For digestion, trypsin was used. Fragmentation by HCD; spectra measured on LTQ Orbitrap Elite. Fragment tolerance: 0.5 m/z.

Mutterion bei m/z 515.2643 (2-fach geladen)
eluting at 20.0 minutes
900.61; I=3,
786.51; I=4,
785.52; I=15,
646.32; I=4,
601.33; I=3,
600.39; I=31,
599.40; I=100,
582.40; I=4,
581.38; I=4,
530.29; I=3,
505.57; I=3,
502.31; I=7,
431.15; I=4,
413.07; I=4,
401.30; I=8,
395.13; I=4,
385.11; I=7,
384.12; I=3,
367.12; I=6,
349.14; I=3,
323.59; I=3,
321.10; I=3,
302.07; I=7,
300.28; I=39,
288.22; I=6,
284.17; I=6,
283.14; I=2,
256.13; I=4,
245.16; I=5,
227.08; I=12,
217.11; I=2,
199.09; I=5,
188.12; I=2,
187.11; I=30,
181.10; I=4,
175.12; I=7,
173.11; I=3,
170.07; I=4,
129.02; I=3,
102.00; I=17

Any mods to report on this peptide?
The answer is no.

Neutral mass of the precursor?
1028.514 Da, where the mass equals 2 times (m/z − 1.00728).

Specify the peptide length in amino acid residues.
Length: 9 residues.

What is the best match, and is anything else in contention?
1) EDGEPTLIR, probability 99%

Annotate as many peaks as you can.
  175.12 y1 +R
  288.22 y2 +I
  401.30 y3 +L
  502.31 y4 +T
  599.40 y5 +P
  300.28 y5^2+
  785.52 y7 +GE
  900.61 y8 +D
  245.16 b2 +ED
  302.07 b3 +G
  431.15 b4 +E
  581.38 y5-H2O
  582.40 y5-NH3
  227.08 b2-H2O
  284.17 b3-H2O
  413.07 b4-H2O
  102.00 a1
  217.11 a2
  600.39 y5 isotope
  786.51 y7 isotope